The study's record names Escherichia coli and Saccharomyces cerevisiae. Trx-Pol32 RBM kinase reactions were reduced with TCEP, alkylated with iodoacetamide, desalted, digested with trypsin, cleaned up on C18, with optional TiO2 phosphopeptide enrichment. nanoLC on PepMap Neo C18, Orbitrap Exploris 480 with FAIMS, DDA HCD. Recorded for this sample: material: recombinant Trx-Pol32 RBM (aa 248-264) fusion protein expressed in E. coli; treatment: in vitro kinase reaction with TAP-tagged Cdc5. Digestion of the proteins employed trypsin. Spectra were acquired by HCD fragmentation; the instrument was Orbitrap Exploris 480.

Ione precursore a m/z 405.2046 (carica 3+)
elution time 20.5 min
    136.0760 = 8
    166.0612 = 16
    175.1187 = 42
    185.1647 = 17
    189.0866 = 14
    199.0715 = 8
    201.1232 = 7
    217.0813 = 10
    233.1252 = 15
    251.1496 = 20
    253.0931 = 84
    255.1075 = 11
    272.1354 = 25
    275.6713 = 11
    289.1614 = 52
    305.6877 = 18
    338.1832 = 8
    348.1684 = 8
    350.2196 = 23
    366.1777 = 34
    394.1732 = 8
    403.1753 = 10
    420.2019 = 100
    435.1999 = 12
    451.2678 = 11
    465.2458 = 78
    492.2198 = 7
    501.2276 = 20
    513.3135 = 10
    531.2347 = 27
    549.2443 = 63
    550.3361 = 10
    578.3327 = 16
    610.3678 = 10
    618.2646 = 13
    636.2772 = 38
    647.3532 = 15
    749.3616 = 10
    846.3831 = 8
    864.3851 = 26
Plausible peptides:
- VIHDISEMNR	0.99
Calculated monoisotopic mass: 1212.5921 Da; Precursor error: -0.1 ppm; Share of listed intensity explained: 86%; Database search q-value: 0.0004; Source protein: Phosphoenolpyruvate synthase (ppsA, P23538); Location: 376-385; Order not shown by the fragments: V1-I2
Fragment assignments:
| m/z | ion |
|---|---|
| 175.1187 | y1 |
| 289.1614 | y2 |
| 420.2019 | y3 |
| 549.2443 | y4 |
| 636.2772 | y5 |
| 749.3616 | y6 |
| 864.3851 | y7 |
| 501.2276 | y8 2+ |
| 350.2196 | b3 |
| 465.2458 | b4 |
| 233.1252 | b4 2+ |
| 578.3327 | b5 |
| 272.1354 | y2-NH3 |
| 403.1753 | y3-NH3 |
| 531.2347 | y4-H2O |
| 618.2646 | y5-H2O |
| 366.1777 | y6-H2O 2+ |
| 846.3831 | y7-H2O |
| 492.2198 | y8-H2O 2+ |
| 647.3532 | b6-H2O |
| 185.1647 | a2 |
| 550.3361 | a5 |
| 189.0866 | internal-SE-CO |
| 199.0715 | internal-SE-H2O |
| 201.1232 | internal-IS |
| 217.0813 | internal-SE |
| 251.1496 | internal-IH |
| 253.0931 | internal-HD |